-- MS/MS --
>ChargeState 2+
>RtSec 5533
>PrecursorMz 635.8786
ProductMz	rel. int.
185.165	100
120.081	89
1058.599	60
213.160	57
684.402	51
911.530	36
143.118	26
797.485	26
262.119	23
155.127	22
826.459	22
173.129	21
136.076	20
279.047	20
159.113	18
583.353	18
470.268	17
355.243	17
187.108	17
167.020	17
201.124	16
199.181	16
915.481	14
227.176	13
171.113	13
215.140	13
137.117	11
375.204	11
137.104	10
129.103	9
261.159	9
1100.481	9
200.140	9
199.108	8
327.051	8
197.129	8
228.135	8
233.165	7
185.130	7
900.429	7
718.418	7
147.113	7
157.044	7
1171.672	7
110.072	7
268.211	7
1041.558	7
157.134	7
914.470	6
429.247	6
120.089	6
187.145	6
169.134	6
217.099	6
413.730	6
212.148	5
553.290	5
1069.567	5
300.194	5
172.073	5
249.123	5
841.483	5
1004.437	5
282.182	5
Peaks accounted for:
155.13	y(1)
268.21	y(2)
355.24	y(3)
470.27	y(4)
583.35	y(5)
684.40	y(6)
797.49	y(7)
911.53	y(8)
1058.60	y(9)
1171.67	y(10)
213.16	b(2)
137.12	y(1)-H2O
185.17	a(2)
173.13	int(SI-CO)
187.15	int(IT-CO)
197.13	int(IT-H2O)
200.14	int(NI-CO)
201.12	int(SI)
215.14	int(IT)
228.14	int(NI)
233.17	int(LF-CO)
261.16	int(LF)
262.12	int(FN)
375.20	int(LFN)
120.08	Imm-F
Proposed peptide: VLFNITLDSIK[+8.0142] (high)
Chemical formula: C53[13C]6H99N11[15N]2O17 | Theoretical neutral mass: 1269.7424 Da | Backbone bonds with an ion: 10 of 10 | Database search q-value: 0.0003 | Protein: Chaperone Ric-8A (RIC8A, Q9NPQ8) | Order taken from the database: none

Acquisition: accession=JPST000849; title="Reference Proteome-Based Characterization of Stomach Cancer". The biological material was derived from Homo sapiens. Experimental condition: strain: SNU-1; material: cells; health: stomach cancer; fraction: fraction 7. Digestion of the proteins employed trypsin. Which instrument and fragmentation? Q Exactive and HCD.